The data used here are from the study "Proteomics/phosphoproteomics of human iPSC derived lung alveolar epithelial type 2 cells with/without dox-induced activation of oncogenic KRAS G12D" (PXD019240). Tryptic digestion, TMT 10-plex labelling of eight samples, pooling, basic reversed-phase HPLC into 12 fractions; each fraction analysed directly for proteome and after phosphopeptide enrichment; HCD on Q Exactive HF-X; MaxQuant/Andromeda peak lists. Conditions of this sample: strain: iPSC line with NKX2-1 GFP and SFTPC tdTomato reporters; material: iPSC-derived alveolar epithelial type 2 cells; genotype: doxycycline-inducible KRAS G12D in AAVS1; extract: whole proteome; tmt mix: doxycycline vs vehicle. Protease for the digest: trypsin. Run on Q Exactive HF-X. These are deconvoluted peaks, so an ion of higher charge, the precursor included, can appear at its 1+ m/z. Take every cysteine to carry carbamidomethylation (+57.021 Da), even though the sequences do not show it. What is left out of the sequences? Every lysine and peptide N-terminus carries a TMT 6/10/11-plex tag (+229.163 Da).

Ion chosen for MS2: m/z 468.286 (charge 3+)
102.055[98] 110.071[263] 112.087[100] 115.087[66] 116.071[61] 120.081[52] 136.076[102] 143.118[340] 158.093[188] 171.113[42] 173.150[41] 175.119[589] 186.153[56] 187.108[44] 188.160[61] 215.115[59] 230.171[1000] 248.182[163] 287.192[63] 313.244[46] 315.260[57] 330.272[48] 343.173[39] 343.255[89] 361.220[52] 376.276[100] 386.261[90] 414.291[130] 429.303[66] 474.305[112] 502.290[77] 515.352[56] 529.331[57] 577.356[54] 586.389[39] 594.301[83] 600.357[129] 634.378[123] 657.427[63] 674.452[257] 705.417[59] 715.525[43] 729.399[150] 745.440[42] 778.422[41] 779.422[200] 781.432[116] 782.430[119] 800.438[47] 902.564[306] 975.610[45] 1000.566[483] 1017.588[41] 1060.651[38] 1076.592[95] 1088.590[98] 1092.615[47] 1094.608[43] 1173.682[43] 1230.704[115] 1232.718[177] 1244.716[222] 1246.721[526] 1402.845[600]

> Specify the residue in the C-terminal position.
Arginine, R.

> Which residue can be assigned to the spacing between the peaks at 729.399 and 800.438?
Spacing 71.039 -> alanine (A), residue mass 71.037.

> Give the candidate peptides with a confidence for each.
  GVDVEAAKR | 0.99

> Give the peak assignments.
{"102.055": "imm. E", "112.087": "imm. R-NH3", "158.093": "y1-NH3", "175.119": "y1", "230.171": "whole tag", "287.192": "b1", "386.261": "b2", "515.352": "y2-NH3", "586.389": "y3-NH3", "600.357": "b4", "657.427": "y4-NH3", "674.452": "y4", "729.399": "b5", "782.430": "b6-H2O", "800.438": "b6", "902.564": "y6", "1000.566": "y7-NH3", "1017.588": "y7", "1402.845": "p"}